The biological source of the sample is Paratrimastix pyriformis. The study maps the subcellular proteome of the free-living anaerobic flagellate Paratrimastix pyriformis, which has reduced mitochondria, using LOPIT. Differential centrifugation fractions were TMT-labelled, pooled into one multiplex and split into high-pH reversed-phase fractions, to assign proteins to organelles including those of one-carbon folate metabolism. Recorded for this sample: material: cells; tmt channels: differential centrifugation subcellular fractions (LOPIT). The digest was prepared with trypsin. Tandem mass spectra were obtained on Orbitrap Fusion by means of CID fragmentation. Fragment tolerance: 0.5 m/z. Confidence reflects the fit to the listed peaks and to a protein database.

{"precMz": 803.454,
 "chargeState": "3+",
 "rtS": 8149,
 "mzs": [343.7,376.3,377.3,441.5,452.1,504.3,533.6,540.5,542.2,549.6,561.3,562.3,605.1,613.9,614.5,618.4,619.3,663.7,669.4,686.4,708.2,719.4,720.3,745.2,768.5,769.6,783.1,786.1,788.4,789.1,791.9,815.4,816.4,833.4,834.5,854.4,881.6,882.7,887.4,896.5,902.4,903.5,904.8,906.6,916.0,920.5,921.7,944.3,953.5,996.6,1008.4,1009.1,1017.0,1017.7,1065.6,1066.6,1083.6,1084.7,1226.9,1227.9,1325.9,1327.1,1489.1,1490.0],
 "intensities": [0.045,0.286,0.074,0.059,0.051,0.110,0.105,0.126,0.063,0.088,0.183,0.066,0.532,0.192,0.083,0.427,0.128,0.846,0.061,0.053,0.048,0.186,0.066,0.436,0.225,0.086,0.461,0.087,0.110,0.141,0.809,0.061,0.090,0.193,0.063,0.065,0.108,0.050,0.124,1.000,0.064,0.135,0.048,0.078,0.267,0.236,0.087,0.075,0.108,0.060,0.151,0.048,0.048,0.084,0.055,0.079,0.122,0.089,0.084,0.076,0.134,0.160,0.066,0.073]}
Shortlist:
- [+229.1629]-LNVLVLDTEVYSNTGGQK[+229.1629] (prob. 0.99)
Mods: a TMT 6/10/11-plex tag on the N-terminus and a TMT 6/10/11-plex tag on K18
Elemental formula: C101[13C]8H180N24[15N]2O34
Monoisotopic mass: 2407.3364 Da
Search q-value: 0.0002
Taxon: Paratrimastix pyriformis
Labelled peaks:
376.3,y1
504.3,y2
561.3,y3
618.4,y4
719.4,y5
833.4,y6
920.5,y7
1083.6,y8
542.2,y8(2+)
669.4,b4
768.5,b5
881.6,b6
996.6,b7
549.6,b8(2+)
613.9,b9(2+)
1325.9,b10
663.7,b10(2+)
745.2,b11(2+)
788.4,b12(2+)
896.5,b14(2+)
953.5,b16(2+)
1017.0,b17(2+)
815.4,y6-H2O
816.4,y6-NH3
902.4,y7-H2O
903.5,y7-NH3
1065.6,y8-H2O
1066.6,y8-NH3
605.1,b9-H2O(2+)
377.3,y1 M+1
562.3,y3 M+1
619.3,y4 M+1
720.3,y5 M+1
769.6,b5 M+1
834.5,y6 M+1
882.7,b6 M+1
921.7,y7 M+1
1084.7,y8 M+1